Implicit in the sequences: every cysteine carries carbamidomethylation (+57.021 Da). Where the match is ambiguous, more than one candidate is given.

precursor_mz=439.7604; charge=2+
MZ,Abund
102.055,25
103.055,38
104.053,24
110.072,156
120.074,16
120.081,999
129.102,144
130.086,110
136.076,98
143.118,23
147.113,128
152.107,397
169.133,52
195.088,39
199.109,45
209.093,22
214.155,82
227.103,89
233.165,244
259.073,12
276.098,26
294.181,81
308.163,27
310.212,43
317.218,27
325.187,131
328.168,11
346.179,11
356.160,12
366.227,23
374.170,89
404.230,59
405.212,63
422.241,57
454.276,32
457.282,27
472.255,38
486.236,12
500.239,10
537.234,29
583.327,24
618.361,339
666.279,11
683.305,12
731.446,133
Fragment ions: 129.102 [y1-H2O]; 130.086 [y1-NH3]; 147.113 [y1]; 169.133 [a2]; 308.163 [b3-NH3]; 325.187 [b3]; 404.230 [b4-H2O]; 405.212 [b4-NH3]; 422.241 [b4]; 457.282 [y3]; 618.361 [b5]
Peptide: VPQPK(+68.03)NK 80%
Observed mass: 877.506 Da

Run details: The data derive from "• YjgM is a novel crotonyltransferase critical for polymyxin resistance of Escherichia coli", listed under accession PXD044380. Sampled organism(s): Escherichia coli. Whole-cell protein digested with trypsin; crotonyl-lysine peptides enriched with anti-crotonyl resin; nanoLC on a 15 cm C18 column with a 40 min gradient; NSI Q Exactive Plus MS/MS. Experimental condition: material: whole-cell protein; genotype: wild type; extract: crotonyl-lysine peptide enrichment. Proteolysis: trypsin. The technique used to fragment the peptides was HCD.